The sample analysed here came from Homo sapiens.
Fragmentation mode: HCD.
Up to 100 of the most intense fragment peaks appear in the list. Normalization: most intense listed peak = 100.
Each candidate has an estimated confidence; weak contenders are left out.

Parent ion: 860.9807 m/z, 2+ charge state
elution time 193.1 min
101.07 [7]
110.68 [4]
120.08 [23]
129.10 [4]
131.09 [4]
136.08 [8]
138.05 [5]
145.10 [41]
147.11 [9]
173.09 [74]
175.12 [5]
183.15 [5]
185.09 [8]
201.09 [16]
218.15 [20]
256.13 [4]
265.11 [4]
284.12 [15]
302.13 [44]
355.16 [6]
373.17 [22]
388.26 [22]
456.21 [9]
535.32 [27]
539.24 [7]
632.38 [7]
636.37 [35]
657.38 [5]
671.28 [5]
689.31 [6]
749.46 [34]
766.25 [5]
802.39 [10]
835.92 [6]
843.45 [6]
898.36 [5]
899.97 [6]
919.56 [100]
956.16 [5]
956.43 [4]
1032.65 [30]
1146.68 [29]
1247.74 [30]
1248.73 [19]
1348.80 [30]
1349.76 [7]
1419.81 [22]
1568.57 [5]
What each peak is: y1 (147.11) | y2 (218.15) | y4 (388.26) | y5 (535.32) | y6 (636.37) | y7 (749.46) | y9 (919.56) | y10 (1032.65) | y11 (1146.68) | y12 (1247.74) | y13 (1348.80) | y14 (1419.81) | b2 (173.09) | b3 (302.13) | b4 (373.17) | b7 (689.31) | b8 (802.39) | y1-H2O (129.10) | b3-H2O (284.12) | b4-H2O (355.16) | b5-H2O (456.21) | a2 (145.10) | AE internal (201.09) | immonium F (120.08)
Assignment: TAEATTNLGLLTFGLAK - 99%
Modifications: none
Monoisotopic mass: 1719.9407 Da
Share of listed intensity explained: 82%
Protein: IgGFc-binding protein (FCGBP, Q9Y6R7)
Protein's organism: Homo sapiens
Order not shown by the fragments: T1-A2, G9-L10, G14-L15